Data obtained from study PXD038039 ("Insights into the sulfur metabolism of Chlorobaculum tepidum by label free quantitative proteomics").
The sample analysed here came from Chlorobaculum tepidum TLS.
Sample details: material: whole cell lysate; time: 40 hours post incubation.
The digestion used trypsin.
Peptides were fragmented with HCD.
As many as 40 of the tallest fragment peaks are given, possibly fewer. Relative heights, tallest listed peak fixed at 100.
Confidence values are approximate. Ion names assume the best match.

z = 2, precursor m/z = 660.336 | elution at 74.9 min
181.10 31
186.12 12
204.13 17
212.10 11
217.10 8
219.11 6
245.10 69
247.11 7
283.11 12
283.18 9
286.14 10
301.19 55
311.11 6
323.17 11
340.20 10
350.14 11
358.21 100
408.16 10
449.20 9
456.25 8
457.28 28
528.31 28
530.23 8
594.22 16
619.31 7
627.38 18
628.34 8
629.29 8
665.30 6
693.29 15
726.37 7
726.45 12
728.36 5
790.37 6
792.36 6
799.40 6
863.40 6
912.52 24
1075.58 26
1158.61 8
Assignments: 358.21 (y4), 245.10 (b2), 301.19 (y3), 181.10 (b2-CH4SO), 457.28 (y5), 528.31 (y6), 1075.58 (y11), 912.52 (y10), 627.38 (y7), 204.13 (y2), 594.22 (b5), 693.29 (b6), 186.12 (y2-H2O), 726.45 (y8), 283.11 (int(M[Oxidation]Y-CO)), 350.14 (int(YGE)), 212.10 (int(GPG)), 408.16 (b3), 286.14 (int(GEV)), 340.20 (y4-H2O), 283.18 (y3-H2O), 449.20 (int(YGEV)), 530.23 (b5-CH4SO), 629.29 (b6-CH4SO), 628.34 (precursor-CH4SO++), 217.10 (a2), 1158.61 (y12-CH4SO), 792.36 (b7), 799.40 (b8-CH4SO), 311.11 (int(M[Oxidation]Y)), 863.40 (b8), 665.30 (a6), 728.36 (b7-CH4SO)
Best match: PM[Oxidation]YGEVVAVGPGK
Certainty: secure, 98%
Modifications: oxidation on M2; Molecular formula: C59H94N14O18S; Theoretical neutral mass: 1318.6591 Da; Matched intensity: 92%; Cleavages seen: 9 of 12; Protein: Co-chaperonin GroES (groES, Q8KF03); Species: Chlorobaculum tepidum; Neutral mass: 1318.657 Da; Order taken from the database: P1-M2, G4-E5, G12-K13